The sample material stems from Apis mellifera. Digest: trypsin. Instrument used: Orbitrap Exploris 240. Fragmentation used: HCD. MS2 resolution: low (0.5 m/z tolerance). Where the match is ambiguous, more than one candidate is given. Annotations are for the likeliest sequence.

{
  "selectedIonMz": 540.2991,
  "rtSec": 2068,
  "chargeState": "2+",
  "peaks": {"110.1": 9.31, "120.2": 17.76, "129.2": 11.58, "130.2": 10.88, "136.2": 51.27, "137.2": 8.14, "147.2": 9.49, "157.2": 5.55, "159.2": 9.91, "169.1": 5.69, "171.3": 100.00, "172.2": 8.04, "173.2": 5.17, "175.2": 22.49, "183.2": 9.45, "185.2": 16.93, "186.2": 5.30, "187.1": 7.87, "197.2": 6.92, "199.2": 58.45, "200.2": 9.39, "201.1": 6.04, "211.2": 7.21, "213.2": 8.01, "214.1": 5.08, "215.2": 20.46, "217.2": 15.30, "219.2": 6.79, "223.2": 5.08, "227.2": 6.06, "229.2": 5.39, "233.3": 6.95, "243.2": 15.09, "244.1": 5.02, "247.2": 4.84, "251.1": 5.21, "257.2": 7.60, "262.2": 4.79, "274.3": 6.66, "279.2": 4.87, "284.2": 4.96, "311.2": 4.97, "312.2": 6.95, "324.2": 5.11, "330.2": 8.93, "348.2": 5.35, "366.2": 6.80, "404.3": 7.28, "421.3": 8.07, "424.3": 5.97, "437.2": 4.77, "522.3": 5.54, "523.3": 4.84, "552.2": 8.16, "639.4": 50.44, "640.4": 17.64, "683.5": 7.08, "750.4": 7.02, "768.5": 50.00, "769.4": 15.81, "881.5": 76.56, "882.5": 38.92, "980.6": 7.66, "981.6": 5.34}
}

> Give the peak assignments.
y(1) +R at 175.2; y(2) +V at 274.3; y(3) +F at 421.3; y(4) +M at 552.2; y(5) +S at 639.4; y(6) +E at 768.5; y(7) +I at 881.5; y(8) +V at 980.6; b(2) +VV at 199.2; y(1)-H2O at 157.2; y(2)-NH3 at 257.2; y(3)-NH3 at 404.3; y(6)-H2O at 750.4; a(2) at 171.3; immonium F at 120.2; y(5) isotope at 640.4; y(6) isotope at 769.4; y(7) isotope at 882.5; y(8) isotope at 981.6

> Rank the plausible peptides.
1. VVIESMFVR: near certain

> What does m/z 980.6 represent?
Ion y(8) is the peak at m/z 980.6: the last 8 residues (VIESMFVR), charge 1+.

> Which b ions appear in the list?
b2.

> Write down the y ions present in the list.
y1, y2, y3, y4, y5, y6, y7 and y8.

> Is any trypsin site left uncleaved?
Zero.